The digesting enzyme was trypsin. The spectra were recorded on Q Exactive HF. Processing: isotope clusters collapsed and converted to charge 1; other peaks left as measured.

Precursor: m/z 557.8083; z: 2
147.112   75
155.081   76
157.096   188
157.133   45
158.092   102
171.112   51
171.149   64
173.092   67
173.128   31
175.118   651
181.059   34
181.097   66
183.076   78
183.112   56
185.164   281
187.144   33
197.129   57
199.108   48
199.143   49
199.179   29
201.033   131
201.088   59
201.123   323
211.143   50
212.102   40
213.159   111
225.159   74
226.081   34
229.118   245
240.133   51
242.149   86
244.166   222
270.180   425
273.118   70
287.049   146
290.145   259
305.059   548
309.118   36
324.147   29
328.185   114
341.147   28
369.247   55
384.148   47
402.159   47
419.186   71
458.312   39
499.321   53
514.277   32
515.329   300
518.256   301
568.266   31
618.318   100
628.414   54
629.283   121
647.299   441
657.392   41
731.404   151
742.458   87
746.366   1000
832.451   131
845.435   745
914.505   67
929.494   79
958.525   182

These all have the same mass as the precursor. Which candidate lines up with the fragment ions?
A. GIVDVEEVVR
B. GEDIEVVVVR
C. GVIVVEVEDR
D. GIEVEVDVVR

Option C, GVIVVEVEDR. Ion matches (b and y): 4 for A, 1 for B, 11 for C and 2 for D.

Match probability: 0.99
Identified fragments:
  746.366 y6+
  845.435 y7+
  175.118 y1+
  647.299 y5+
  270.180 b3+
  201.123 VE-CO internal
  518.256 y4+
  185.164 VI-CO internal
  290.145 y2+
  229.118 VE internal
  157.096 b2+
  958.525 y8+
  629.283 y5-H2O+
  328.185 VVE internal
  213.159 VI internal
  158.092 y1-NH3+
  419.186 y3+
  273.118 y2-NH3+
  171.149 VV-CO internal
  369.247 b4+
  199.143 VV internal
  402.159 y3-NH3+